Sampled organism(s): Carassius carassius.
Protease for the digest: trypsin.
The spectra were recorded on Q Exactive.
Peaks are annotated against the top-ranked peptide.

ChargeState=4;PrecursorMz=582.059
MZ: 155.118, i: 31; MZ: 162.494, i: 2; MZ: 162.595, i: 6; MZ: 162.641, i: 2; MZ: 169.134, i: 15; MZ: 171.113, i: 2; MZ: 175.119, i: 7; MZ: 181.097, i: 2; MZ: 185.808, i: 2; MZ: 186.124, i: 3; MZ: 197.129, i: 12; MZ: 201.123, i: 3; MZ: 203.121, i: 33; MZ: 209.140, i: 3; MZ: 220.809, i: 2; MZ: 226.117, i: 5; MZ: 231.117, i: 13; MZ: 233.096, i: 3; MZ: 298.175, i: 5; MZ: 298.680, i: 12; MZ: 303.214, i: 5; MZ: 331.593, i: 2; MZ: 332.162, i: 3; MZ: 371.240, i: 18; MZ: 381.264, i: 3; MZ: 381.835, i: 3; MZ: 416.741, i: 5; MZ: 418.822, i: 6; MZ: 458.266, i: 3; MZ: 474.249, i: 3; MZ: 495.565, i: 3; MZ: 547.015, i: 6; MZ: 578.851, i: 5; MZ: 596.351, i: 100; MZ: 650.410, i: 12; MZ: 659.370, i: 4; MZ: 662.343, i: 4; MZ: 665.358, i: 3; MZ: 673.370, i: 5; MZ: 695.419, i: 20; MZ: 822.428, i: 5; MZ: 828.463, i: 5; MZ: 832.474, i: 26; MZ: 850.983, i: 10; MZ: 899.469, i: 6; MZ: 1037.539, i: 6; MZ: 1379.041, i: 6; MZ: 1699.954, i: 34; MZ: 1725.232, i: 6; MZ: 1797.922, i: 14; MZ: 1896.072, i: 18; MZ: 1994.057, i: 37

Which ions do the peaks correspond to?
{"169.13": "int(PV-CO)", "175.12": "y1+", "186.12": "y3++", "197.13": "int(PV)", "201.12": "int(VT)", "203.12": "a2+", "226.12": "int(PQ)", "231.12": "b2+", "233.10": "int(MT)", "298.18": "int(TPV)", "298.68": "y5++", "332.16": "b3+", "371.24": "y3+", "416.74": "y7++", "578.85": "y10++", "596.35": "y5+", "662.34": "y11++", "665.36": "y18+++", "695.42": "y6+", "832.47": "y7+", "899.47": "y16++", "1699.95": "y16-H3PO4+", "1797.92": "y16+", "1896.07": "y18-H3PO4+", "1994.06": "y18+"}

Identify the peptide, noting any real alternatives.
VMTPVTSGKTS[Phospho]PVKHVPQPVR - 85% or VMTPVTS[Phospho]GKTSPVKHVPQPVR - 5%

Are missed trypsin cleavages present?
Missed cleavage count: 2; located after K9 and K14.

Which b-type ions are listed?
b2 and b3.

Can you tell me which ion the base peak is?
m/z 596.351 is due to y5+, that is, the last 5 residues (PQPVR), charge 1+.

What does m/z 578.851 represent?
The peak at m/z 578.851 is y10++: the last 10 residues (PVKHVPQPVR), charge 2+.